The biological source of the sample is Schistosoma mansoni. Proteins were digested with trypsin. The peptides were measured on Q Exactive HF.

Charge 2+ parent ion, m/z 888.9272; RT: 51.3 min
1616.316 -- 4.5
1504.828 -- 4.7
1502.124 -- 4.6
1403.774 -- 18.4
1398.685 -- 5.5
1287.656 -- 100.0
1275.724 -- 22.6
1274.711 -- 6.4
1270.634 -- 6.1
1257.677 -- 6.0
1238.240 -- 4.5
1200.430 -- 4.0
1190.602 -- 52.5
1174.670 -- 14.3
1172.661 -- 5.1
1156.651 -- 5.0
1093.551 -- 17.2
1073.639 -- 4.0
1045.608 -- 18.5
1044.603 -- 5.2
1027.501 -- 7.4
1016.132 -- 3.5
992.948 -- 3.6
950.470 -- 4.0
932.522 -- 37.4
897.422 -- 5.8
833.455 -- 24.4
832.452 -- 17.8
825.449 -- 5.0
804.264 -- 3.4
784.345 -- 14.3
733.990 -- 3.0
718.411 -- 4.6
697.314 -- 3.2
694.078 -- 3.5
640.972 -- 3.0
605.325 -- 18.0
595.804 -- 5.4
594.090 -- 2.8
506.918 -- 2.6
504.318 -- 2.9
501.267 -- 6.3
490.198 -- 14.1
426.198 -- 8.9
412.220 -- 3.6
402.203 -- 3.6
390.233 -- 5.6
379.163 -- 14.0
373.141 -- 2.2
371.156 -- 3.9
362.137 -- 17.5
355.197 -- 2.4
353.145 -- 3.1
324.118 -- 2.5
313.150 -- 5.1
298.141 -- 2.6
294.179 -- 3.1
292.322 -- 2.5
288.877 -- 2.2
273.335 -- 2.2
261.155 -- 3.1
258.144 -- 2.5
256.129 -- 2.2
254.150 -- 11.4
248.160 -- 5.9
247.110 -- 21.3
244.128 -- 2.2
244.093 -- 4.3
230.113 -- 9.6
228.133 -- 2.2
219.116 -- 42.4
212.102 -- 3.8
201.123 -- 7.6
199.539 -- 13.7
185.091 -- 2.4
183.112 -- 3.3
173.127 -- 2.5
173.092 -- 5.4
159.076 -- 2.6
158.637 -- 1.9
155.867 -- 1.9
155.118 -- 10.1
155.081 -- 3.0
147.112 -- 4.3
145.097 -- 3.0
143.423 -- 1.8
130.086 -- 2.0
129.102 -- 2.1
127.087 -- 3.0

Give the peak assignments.
y1	147.112
y2	261.155
y6	697.314
y7	784.345
y8	897.422
y10	1093.551
y11	1190.602
y11²⁺	595.804
y12	1287.656
b2	247.110
b3	362.137
b4	490.198
y1-H2O	129.102
y1-NH3	130.086
y2-NH3	244.128
y12-NH3	1270.634
y13-NH3	1398.685
b2-CH4SO	183.112
b3-CH4SO	298.141
b4-CH4SO	426.198
a2	219.116
int IS-CO	173.127
int IS	201.123
int DQ	244.093
int PPV	294.179
int PPPVI	504.318

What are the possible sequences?
M(+15.99)VDQPPPVISSFSDNK (prob. 99%)
Further peaks fit a co-eluting peptide: ATVTGATQLVNISQAATK, charge 2, m/z 887.49; its peaks: b2 173.092, y2 248.160, y4 390.233, b6 501.267, y6 605.325, y7 718.411, y8 832.452, y10 1044.603, y11 1172.661